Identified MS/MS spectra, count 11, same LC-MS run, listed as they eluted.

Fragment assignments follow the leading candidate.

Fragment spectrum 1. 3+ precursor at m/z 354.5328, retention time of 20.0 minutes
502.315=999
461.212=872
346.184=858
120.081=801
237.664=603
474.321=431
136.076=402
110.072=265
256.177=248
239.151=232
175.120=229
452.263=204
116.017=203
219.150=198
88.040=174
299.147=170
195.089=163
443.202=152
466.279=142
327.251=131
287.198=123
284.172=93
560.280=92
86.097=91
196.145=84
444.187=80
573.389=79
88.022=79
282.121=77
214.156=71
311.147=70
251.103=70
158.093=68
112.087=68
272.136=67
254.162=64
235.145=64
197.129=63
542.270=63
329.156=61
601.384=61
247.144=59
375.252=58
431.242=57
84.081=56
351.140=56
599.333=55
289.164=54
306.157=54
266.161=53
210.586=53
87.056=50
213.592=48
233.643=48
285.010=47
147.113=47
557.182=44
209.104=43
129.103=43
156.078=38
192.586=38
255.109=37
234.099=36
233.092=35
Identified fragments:
87.056,immonium N
88.040,immonium D
112.087,immonium R-NH3
120.081,immonium F
158.093,y1-NH3
175.120,y1
219.150,int VF-CO
239.151,b2-NH3
247.144,int VF
256.177,b2
272.136,y2-NH3
289.164,y2
327.251,a3
329.156,y3-NH3
346.184,y3
443.202,y4-H2O
444.187,y4-NH3
461.212,y4
474.321,a4
502.315,b4
542.270,y5-H2O
560.280,y5
573.389,a5
601.384,b5
Best candidate: VRVFVDGNR (very strong)
Chemical formula: C46H76N16O13
Theoretical neutral mass: 1060.5778 Da

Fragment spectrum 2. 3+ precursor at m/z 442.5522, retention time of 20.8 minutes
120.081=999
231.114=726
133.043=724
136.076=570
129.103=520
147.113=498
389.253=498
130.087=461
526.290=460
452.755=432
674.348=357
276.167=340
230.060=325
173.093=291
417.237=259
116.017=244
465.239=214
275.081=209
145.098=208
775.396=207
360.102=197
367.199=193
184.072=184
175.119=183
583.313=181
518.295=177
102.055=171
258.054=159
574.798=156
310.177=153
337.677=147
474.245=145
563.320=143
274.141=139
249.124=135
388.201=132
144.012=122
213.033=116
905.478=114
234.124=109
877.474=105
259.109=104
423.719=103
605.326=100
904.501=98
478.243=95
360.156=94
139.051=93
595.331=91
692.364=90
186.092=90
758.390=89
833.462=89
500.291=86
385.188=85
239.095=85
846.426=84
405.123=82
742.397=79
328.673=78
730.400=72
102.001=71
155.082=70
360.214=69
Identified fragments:
120.081,immonium F
129.103,y1-H2O
130.087,y1-NH3
133.043,a1
136.076,immonium Y
147.113,y1
258.054,b2-NH3
275.081,b2
310.177,y2
360.214,y6 2+
367.199,y3
405.123,b3-NH3
417.237,y7 2+
452.755,y8 2+
526.290,y9 2+
563.320,y5
574.798,y10-NH3 2+
583.313,y10 2+
833.462,y7
904.501,y8
Best candidate: C(cam)NFANRPVGYK (very strong)
Chemical formula: C58H88N18O16S
Theoretical neutral mass: 1324.6346 Da

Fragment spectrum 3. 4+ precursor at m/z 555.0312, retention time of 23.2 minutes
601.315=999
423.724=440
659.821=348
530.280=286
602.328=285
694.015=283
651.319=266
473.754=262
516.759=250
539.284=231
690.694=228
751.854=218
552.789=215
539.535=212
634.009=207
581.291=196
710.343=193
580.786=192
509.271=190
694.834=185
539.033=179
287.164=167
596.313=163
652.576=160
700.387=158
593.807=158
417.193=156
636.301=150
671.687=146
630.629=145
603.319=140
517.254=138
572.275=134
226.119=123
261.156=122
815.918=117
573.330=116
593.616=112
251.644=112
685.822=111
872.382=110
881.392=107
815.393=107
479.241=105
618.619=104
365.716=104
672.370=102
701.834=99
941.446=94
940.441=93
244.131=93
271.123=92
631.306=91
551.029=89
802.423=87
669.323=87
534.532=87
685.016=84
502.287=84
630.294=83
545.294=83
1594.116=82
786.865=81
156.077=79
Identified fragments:
423.724,y6 2+
479.241,y7-H2O 2+
516.759,y8 2+
539.033,precursor-CH4SO 4+
539.284,precursor-CH4SO 4+ iso1
539.535,precursor-CH4SO 4+ iso2
572.275,y9-NH3 2+
580.786,y9 2+
581.291,y9 2+ iso1
631.306,y10 2+
659.821,y11 2+
671.687,y17 3+
690.694,y18 3+
701.834,y12-NH3 2+
710.343,y12 2+
Best candidate: M(ox)GNLRPLTGTQGEIRQNC(cam)R (strong)
Chemical formula: C88H153N33O30S2
Theoretical neutral mass: 2216.0903 Da

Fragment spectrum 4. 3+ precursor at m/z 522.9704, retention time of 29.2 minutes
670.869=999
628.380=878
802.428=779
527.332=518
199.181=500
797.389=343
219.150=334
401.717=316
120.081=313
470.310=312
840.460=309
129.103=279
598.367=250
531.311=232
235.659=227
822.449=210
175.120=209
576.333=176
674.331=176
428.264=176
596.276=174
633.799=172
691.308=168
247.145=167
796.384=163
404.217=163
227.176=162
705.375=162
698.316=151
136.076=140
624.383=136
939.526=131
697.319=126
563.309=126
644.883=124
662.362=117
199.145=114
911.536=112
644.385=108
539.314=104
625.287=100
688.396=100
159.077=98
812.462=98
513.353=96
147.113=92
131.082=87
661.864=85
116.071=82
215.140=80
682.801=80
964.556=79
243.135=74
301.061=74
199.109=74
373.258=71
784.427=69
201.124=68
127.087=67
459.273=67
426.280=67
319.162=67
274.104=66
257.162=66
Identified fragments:
175.120,y1
199.181,a2
227.176,b2
235.659,y4 2+
257.162,y2-NH3
274.104,int GES
373.258,y3
470.310,y4
527.332,y5
628.380,y6
661.864,y13-H2O 2+
662.362,y13-NH3 2+
670.869,y13 2+
812.462,a8
822.449,b8-H2O
840.460,b8
911.536,a9
939.526,b9
Best candidate: LLPRGESSVTGPVVR (very strong)
Chemical formula: C68H119N21O21
Theoretical neutral mass: 1565.8889 Da

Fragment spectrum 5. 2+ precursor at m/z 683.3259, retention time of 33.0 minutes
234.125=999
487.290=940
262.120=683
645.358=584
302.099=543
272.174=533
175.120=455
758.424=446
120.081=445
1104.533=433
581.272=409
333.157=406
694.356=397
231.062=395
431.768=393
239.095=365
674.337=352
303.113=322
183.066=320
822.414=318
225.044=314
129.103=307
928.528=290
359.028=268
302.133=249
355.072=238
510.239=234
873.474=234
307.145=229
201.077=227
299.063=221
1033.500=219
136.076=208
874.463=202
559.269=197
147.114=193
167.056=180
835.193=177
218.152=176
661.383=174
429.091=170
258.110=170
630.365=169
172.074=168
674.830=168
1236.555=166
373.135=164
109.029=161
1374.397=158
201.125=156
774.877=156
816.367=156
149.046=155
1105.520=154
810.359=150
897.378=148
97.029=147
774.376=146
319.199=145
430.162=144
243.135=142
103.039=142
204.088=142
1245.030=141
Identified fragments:
120.081,immonium F
129.103,y1-H2O
147.114,y1
201.125,y2-NH3
218.152,y2
234.125,a2
262.120,b2
319.199,y3
333.157,b3
487.290,y5
645.358,y7
873.474,y9
1033.500,y10
1104.533,y11
Best candidate: NFAC(cam)DISAPATAK (very strong)
Chemical formula: C58H92N16O20S
Theoretical neutral mass: 1364.6395 Da

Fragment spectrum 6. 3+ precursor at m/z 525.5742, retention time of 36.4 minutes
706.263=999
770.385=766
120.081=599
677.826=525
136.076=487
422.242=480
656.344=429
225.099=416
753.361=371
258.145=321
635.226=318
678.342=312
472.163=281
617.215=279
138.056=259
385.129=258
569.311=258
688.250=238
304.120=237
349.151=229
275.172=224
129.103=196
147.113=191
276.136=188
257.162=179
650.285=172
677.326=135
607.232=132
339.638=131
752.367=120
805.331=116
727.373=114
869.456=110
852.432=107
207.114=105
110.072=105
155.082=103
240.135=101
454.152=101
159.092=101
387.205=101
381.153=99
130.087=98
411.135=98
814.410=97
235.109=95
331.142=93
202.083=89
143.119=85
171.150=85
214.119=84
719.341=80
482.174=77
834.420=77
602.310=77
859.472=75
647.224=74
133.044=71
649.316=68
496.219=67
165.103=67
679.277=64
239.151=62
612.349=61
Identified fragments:
110.072,immonium H
120.081,immonium F
129.103,y1-H2O
130.087,y1-NH3
133.044,immonium C(cam)
136.076,immonium Y
147.113,y1
202.083,int NS
207.114,int YA-CO
214.119,int VN
225.099,b2
235.109,int YA
257.162,y2-H2O
258.145,y2-NH3
275.172,y2
276.136,int FQ
331.142,int NSF-H2O
349.151,int NSF
385.129,b3
411.135,int C(cam)SY
422.242,y3
454.152,b4-H2O
472.163,b4
482.174,int C(cam)SYA
496.219,int NSFF
569.311,y4
607.232,a5
617.215,b5-H2O
635.226,b5
656.344,y5
688.250,b6-H2O
706.263,b6
753.361,y6-NH3
770.385,y6
805.331,b7
852.432,y7-NH3
869.456,y7
Best candidate: SHC(cam)SYAVNSFFQK (very strong)
Chemical formula: C70H99N19O21S
Theoretical neutral mass: 1573.6984 Da

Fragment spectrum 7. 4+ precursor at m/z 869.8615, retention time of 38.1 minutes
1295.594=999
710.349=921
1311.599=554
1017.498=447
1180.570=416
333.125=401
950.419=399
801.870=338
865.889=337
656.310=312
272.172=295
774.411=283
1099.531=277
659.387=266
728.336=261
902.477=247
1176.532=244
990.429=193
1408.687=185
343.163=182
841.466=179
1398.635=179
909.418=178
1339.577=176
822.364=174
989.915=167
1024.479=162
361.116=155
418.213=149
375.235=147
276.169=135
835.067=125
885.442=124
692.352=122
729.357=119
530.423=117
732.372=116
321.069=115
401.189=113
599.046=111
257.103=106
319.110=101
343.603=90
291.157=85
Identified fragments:
319.110,b3
321.069,int C(cam)C(cam)
656.310,y11 2+
692.352,y6-H2O
710.349,y6
728.336,y13 2+
801.870,y14 2+
822.364,b7
865.889,y16 2+
909.418,y17 2+
950.419,b8
1099.531,y9
1176.532,b10
1311.599,y11
1339.577,b11
1398.635,y12
Best candidate: SAC(cam)EAFRQPEYC(cam)C(cam)SGAFGSPDTC(cam)KPSTYSR (strong)
Chemical formula: C144H214N42O51S4
Theoretical neutral mass: 3475.4326 Da

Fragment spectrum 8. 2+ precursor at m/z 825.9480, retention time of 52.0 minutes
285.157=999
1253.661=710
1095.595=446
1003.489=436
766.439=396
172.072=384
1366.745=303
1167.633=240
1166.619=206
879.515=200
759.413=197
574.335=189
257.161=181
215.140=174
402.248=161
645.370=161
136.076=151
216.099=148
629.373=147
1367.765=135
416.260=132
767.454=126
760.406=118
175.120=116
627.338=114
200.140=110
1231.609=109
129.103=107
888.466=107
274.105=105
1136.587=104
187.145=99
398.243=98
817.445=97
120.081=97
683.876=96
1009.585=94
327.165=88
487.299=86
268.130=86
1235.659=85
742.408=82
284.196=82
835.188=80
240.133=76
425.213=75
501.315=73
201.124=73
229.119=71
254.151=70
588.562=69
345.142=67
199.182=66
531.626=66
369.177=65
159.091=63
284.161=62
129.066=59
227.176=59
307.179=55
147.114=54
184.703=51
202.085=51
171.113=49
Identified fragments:
171.113,int GL
172.072,b2
175.120,y1
199.182,int LI-CO
201.124,int IS
227.176,int LI
257.161,a3
268.130,b3-NH3
284.196,int GLI
285.157,b3
398.243,b4
402.248,y3
501.315,y4
627.338,y11 2+
629.373,y5
683.876,y12 2+
760.406,y14-NH3 2+
766.439,y6
817.445,precursor-NH3 2+
879.515,y7
1095.595,y9
1166.619,y10
1167.633,y10 iso1
1235.659,y11-H2O
1253.661,y11
1366.745,y12
Best candidate: NGLISASELHQVLNR (very strong)
Chemical formula: C70H119N23O23
Theoretical neutral mass: 1649.8849 Da

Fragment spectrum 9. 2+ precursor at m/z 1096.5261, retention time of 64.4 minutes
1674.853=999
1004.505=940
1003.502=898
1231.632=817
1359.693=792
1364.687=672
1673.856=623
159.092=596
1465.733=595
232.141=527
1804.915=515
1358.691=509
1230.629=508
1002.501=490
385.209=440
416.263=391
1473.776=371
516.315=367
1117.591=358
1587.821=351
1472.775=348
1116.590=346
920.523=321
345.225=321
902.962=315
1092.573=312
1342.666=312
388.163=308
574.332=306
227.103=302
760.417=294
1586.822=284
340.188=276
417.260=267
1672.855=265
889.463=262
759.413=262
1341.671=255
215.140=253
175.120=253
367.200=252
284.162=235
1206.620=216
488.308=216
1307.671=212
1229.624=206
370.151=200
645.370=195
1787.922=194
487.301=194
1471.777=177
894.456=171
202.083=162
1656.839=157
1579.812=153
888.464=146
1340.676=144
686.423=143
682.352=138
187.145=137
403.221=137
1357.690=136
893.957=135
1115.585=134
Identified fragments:
159.092,immonium W
175.120,y1
202.083,b2
340.188,int PEL
370.151,b3-H2O
388.163,b3
516.315,y4
686.423,y6
893.957,y17-H2O 2+
894.456,y17-NH3 2+
902.962,y17 2+
920.523,y8
1092.573,y10
1206.620,y11
1307.671,y12
1364.687,y13
1465.733,y14
1804.915,y17
Best candidate: NSWPELTGTNGDYAAVVIER (strong)
Chemical formula: C96H146N26O33
Theoretical neutral mass: 2191.0546 Da

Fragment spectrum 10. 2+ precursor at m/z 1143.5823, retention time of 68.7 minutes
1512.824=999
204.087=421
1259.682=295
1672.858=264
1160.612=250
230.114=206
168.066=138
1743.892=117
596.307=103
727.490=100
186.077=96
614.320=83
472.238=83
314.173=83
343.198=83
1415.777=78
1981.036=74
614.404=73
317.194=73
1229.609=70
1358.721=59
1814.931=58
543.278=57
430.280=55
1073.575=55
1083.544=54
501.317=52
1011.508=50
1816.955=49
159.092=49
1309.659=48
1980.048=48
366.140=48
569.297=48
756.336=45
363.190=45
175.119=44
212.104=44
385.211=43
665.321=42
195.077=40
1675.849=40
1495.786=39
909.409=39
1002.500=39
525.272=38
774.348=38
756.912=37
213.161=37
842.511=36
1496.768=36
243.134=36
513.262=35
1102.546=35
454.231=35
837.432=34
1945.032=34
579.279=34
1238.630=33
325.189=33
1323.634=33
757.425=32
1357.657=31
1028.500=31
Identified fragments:
175.119,y1
212.104,b2-H2O
230.114,b2
243.134,int LE
314.173,int LEA
317.194,y3
325.189,b3-H2O
343.198,b3
385.211,int LEAA
430.280,y4
454.231,b4-H2O
472.238,b4
501.317,y5
525.272,b5-H2O
543.278,b5
596.307,b6-H2O
614.320,b6
614.404,y6
727.490,y7
756.336,b7-H2O
756.912,y15 2+
774.348,b7
842.511,y8
1073.575,y10
1160.612,y11
1259.682,y12
1415.777,y14
1495.786,y15-NH3
1512.824,y15
1672.858,y16
1743.892,y17
1814.931,y18
Best candidate: TQLEAAC(cam)PGVVSC(cam)ADILALAAR (very strong)
Chemical formula: C96H164N28O32S2
Theoretical neutral mass: 2285.1508 Da

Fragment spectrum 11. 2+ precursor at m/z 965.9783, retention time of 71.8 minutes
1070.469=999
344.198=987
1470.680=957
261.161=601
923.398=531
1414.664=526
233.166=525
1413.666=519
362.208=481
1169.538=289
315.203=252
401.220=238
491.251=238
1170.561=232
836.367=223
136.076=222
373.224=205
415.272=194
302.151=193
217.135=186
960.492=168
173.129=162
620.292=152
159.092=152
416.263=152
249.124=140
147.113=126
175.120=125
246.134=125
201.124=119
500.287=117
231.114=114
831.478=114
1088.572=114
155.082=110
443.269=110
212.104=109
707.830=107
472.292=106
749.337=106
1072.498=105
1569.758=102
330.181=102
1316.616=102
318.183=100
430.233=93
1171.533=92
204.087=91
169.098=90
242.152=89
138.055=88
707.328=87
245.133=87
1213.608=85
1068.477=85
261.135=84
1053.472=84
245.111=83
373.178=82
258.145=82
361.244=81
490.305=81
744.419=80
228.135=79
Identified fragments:
147.113,y1
155.082,int GP
173.129,int TV-CO
201.124,int TV
231.114,int FT-H2O
233.166,a2
245.111,y2-NH3
249.124,int FT
258.145,int TVG
261.161,b2
302.151,int GPF
344.198,b3-H2O
362.208,b3
373.178,y3-NH3
401.220,int VGPF
443.269,b4-H2O
491.251,y4
500.287,b5-H2O
620.292,y5
707.328,y12 2+
707.830,y12 2+ iso1
744.419,b7-H2O
749.337,y6
836.367,y7
923.398,y8
1070.469,y9
1169.538,y10
1316.616,y11
1413.666,y12
1414.664,y12 iso1
1470.680,y13
1569.758,y14
Best candidate: LFTVGPFVFSSEETQDK (very strong)
Chemical formula: C89H131N19O29
Theoretical neutral mass: 1929.9360 Da

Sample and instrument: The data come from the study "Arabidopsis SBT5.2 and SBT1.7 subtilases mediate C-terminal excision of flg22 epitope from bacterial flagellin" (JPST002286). Apoplastic fluid or o-chlorophenol-extracted culture medium proteins (or gel pieces) reduced with TCEP, alkylated, Lys-C/trypsin digested, C18 desalted; flagellin digests extracted without trypsin. Nano-LC C18, Q Exactive DDA, HCD top10. Sample details: organism: Arabidopsis thaliana; strain: Columbia; material: submerged culture medium; genotype: wild type; medium: B5 liquid medium with 1% sucrose; extract: Lys-C/trypsin digest. Digestion protease: trypsin. Instrument: Q Exactive; fragmentation: HCD.